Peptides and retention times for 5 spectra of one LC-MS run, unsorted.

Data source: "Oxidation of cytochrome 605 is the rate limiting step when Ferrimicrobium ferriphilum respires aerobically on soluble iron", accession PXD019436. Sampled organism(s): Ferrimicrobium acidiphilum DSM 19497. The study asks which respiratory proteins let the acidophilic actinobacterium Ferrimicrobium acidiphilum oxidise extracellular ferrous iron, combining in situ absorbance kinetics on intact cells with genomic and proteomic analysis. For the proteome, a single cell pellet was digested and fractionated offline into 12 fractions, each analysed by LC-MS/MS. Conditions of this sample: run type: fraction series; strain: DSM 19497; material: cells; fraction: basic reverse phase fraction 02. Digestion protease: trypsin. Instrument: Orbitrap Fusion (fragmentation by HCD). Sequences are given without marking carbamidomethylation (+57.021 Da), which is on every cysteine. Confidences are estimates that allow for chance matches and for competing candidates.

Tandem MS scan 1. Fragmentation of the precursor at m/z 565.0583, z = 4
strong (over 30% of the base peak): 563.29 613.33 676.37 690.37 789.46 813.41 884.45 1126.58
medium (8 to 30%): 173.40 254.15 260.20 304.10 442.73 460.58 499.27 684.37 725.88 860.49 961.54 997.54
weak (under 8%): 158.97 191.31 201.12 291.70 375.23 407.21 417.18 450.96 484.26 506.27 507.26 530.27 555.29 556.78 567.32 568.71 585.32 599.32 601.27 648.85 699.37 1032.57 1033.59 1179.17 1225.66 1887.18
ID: LVRDEAEALEVATAILGMDIK - almost certain, 99%
Matched peaks: 260.20 y2, 375.23 y3, 506.27 y4, 563.29 y5, 676.37 y6, 789.46 y7, 860.49 y8, 961.54 y9, 1032.57 y10, 613.33 b5, 684.37 b6, 813.41 b7, 407.21 b7++, 884.45 b8, 442.73 b8++, 997.54 b9, 499.27 b9++, 1126.58 b10, 648.85 b12++, 699.37 b13++, 690.37 b13-H2O++, 725.88 b14-H2O++, 304.10 GMD internal, 417.18 LGMD internal
Eluted at 54.3 min

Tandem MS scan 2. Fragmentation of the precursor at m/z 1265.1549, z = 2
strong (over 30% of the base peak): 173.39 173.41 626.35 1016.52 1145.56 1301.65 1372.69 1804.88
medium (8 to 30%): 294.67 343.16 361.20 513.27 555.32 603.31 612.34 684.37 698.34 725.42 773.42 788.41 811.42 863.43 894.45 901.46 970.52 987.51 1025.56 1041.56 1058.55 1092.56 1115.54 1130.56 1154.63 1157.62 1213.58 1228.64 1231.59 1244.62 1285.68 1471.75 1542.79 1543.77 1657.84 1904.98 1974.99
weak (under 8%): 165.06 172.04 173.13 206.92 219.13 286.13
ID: VLDGAVAVFDAVAGVEPQTETVWR - almost certain, 99%
Matched peaks: 361.20 y2, 1016.52 y8, 1145.56 y9, 1244.62 y10, 1301.65 y11, 1372.69 y12, 1471.75 y13, 1542.79 y14, 1657.84 y15, 1804.88 y16, 1974.99 y18, 555.32 b6, 626.35 b7, 725.42 b8, 987.51 b10, 1058.55 b11, 1157.62 b12, 1228.64 b13, 1285.68 b14, 901.46 y7-H2O, 1092.56 y21-H2O++, 343.16 DGAV internal
Eluted at 52.8 min

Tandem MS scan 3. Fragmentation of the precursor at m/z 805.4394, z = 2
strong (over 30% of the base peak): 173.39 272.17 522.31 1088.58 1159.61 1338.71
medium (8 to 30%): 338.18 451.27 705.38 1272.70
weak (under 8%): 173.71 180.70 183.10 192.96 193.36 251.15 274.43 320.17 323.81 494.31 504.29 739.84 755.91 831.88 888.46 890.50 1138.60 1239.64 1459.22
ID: VTHLAPSLAVSFDPR - almost certain, 99%
Matched peaks: 272.17 y2, 1088.58 y10, 1159.61 y11, 1272.70 y12, 705.38 y13++, 755.91 y14++, 338.18 b3, 451.27 b4, 522.31 b5, 1338.71 b13, 320.17 b3-H2O, 504.29 b5-H2O, 494.31 a5, 251.15 HL internal
Eluted at 36.7 min

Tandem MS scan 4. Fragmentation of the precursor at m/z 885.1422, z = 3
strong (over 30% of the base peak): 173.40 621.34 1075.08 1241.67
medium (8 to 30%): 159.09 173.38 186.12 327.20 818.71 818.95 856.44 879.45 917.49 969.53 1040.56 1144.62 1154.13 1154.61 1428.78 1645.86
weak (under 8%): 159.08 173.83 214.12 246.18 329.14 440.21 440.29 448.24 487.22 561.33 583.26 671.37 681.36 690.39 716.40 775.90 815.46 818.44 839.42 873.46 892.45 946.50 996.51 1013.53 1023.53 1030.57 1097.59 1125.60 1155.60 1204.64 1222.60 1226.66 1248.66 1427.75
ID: NVLLSEEALAWSVPNLDIQISDVK - almost certain, 99%
Matched peaks: 246.18 y2, 448.24 y4, 561.33 y5, 917.49 y8, 1030.57 y9, 1144.62 y10, 1241.67 y11, 621.34 y11++, 1427.75 y13, 214.12 b2, 327.20 b3, 440.29 b4, 856.44 b8, 969.53 b9, 1040.56 b10, 671.37 y6-H2O, 1155.60 y21-NH3++, 839.42 b8-NH3, 1023.53 b10-NH3, 186.12 a2, 879.45 precursor-NH3+++, 440.21 PNLD internal, 681.36 PNLDIQ internal, 159.09 immonium W
Looks chimeric with: TGSTGTPAVVHPVDAGFLMVLDEALR (3+, m/z 885.13): 159.08 b2, 716.40 y6, 815.46 y7, 946.50 y8, 1204.64 b13, 1645.86 y15
Eluted at 52.5 min

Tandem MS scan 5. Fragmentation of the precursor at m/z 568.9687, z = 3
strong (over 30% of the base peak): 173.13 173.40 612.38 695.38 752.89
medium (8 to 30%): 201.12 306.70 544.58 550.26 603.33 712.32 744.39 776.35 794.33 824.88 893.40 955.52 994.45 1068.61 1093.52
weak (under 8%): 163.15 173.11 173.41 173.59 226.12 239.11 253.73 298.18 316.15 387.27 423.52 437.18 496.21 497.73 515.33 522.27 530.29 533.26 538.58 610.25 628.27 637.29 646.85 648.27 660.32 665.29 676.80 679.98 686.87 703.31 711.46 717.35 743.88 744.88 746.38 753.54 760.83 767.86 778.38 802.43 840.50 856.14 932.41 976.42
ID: TVDPSHLDEVPQIVR - almost certain, 99%
Matched peaks: 387.27 y3, 515.33 y4, 612.38 y5, 306.70 y5++, 711.46 y6, 840.50 y7, 955.52 y8, 1068.61 y9, 603.33 y10++, 646.85 y11++, 695.38 y12++, 752.89 y13++, 802.43 y14++, 201.12 b2, 316.15 b3, 637.29 b6, 994.45 b9, 497.73 b9++, 1093.52 b10, 298.18 y5-NH3++, 743.88 y13-H2O++, 173.13 a2, 226.12 PQ internal, 437.18 DPSH internal, 744.39 y13-H2O++ 13C
Eluted at 34.2 min